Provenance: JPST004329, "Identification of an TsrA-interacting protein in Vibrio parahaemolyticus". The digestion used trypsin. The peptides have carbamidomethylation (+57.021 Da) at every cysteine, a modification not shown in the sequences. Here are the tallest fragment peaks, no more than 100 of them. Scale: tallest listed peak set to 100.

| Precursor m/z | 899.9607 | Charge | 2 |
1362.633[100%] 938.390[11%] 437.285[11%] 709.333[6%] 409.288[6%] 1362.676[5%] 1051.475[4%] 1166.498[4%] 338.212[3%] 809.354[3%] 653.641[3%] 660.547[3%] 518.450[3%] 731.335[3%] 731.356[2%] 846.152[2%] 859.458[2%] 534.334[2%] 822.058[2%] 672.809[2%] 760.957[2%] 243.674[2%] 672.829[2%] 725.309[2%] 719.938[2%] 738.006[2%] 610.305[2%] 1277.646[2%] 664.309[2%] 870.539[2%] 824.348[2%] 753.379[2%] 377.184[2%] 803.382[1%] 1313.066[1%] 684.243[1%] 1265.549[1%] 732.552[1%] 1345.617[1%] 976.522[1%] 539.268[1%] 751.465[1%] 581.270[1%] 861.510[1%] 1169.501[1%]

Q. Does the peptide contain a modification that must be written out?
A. Yes, cyclisation to pyroglutamate on the N-terminus.

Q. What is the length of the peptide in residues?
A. 16 residues long.

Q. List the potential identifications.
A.
#1 (pyro)-QILVPVDLNDQGFSDR: 99%

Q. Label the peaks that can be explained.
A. 377.184 y(3) | 581.270 y(5) | 709.333 y(6) | 824.348 y(7) | 938.390 y(8) | 1051.475 y(9) | 1166.498 y(10) | 1362.633 y(12) | 731.356 y(13)++ | 338.212 b(3) | 534.334 b(5) | 861.510 b(8) | 1345.617 y(12)-NH3 | 672.809 y(12)-H2O++

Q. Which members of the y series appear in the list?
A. y3, y5, y6, y7, y8, y9, y10, y12 and y13.

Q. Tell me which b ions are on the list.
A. b3, b5 and b8.